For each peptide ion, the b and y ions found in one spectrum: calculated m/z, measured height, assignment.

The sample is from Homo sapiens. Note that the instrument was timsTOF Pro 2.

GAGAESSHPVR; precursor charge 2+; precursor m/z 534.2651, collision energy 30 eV
(257.124 | 21) b4
(371.240 | 86) y3
(508.299 | 67) y4
(595.331 | 38) y5
(682.363 | 100) y6
(697.290 | 36) b8
(811.406 | 39) y7
(882.443 | 20) y8

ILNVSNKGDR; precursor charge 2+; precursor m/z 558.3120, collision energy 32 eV
(341.218 | 40) b3
(347.167 | 20) y3
(475.262 | 100) y4
(589.305 | 40) y5
(641.362 | 84) b6
(676.337 | 44) y6
(775.406 | 87) y7
(889.449 | 44) y8
(1002.533 | 40) y9

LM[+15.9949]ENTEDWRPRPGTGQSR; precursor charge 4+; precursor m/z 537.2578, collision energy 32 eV
(262.151 | 50) y2
(447.231 | 25) y4
(478.257 | 23) y9^2+
(548.279 | 43) y5
(649.347 | 67) y11^2+
(702.353 | 52) y7
(734.303 | 46) b6
(850.396 | 100) b14^2+

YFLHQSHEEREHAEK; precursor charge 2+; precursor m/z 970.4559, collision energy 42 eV
(347.193 | 50) y3
(484.251 | 21) y4
(561.282 | 69) b4
(613.294 | 52) y5
(689.341 | 100) b5
(776.373 | 81) b6
(1027.480 | 90) y8
(1042.474 | 48) b8
(1164.539 | 48) y9
(1171.517 | 21) b9
(1251.571 | 21) y10
(1379.630 | 67) y11

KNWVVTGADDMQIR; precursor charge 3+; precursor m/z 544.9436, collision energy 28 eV
(243.145 | 43) b2
(288.203 | 35) y2
(364.708 | 50) b6^2+
(416.262 | 29) y3
(429.224 | 22) b3
(503.735 | 75) y9^2+
(528.293 | 88) b4
(547.302 | 100) y4
(627.361 | 17) b5
(662.329 | 73) y5
(673.314 | 23) b12^2+
(728.409 | 28) b6
(777.356 | 43) y6
(785.430 | 92) b7
(848.393 | 28) y7
(856.468 | 21) b8
(905.415 | 21) y8
(1006.462 | 35) y9

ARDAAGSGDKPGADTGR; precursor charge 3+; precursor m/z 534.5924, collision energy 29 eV
(333.188 | 30) y3
(337.167 | 100) y7^2+
(448.215 | 97) y4
(458.728 | 79) y9^2+
(519.252 | 31) y5
(542.263 | 34) b12^2+
(542.268 | 13) b6
(576.274 | 71) y6
(577.781 | 11) b13^2+
(629.300 | 61) b7
(630.302 | 13) y14^2+
(635.295 | 11) b14^2+
(673.326 | 100) y7
(686.322 | 70) b8
(801.349 | 64) b9
(916.448 | 52) y9
(929.444 | 62) b10

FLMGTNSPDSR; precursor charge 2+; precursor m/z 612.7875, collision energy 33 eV
(261.160 | 60) b2
(262.151 | 61) y2
(377.178 | 16) y3
(449.222 | 62) b4
(474.231 | 50) y4
(561.263 | 56) y5
(675.306 | 62) y6
(776.353 | 6) y7
(833.375 | 100) y8
(964.415 | 68) y9
(1077.499 | 17) y10

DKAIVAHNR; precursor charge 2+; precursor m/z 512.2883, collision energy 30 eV
(244.129 | 9) b2
(289.162 | 23) y2
(315.166 | 11) b3
(426.221 | 9) y3
(428.250 | 17) b4
(497.258 | 64) y4
(527.319 | 17) b5
(596.326 | 100) y5
(598.356 | 30) b6
(709.410 | 43) y6
(735.415 | 17) b7
(780.448 | 26) y7

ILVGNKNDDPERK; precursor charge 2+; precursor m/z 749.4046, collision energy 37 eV
(303.214 | 62) y2
(529.309 | 38) y4
(644.336 | 60) y5
(969.500 | 13) b9
(1001.501 | 14) y8
(1172.565 | 100) y10

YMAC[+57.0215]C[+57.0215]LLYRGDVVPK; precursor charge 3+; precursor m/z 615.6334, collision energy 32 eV
(244.166 | 70) y2
(295.111 | 77) b2
(366.148 | 98) b3
(442.302 | 64) y4
(523.803 | 94) y9^2+
(580.345 | 72) y10^2+
(740.376 | 89) y12^2+
(775.895 | 47) y13^2+
(841.415 | 81) y14^2+
(933.515 | 100) y8
(1046.599 | 85) y9

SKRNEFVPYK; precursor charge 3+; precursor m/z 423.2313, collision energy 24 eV
(310.176 | 88) y2
(372.235 | 100) b3
(381.698 | 64) b6^2+
(407.229 | 85) y3
(479.759 | 91) b8^2+
(486.278 | 21) b4
(506.297 | 18) y4
(590.827 | 72) y9^2+
(615.321 | 39) b5
(653.366 | 57) y5
(762.389 | 75) b6
(861.458 | 16) b7

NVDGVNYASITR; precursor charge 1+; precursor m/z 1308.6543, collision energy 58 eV
(710.383 | 63) y6
(833.379 | 63) b8
(920.411 | 63) b9
(980.516 | 71) y9
(1095.543 | 100) y10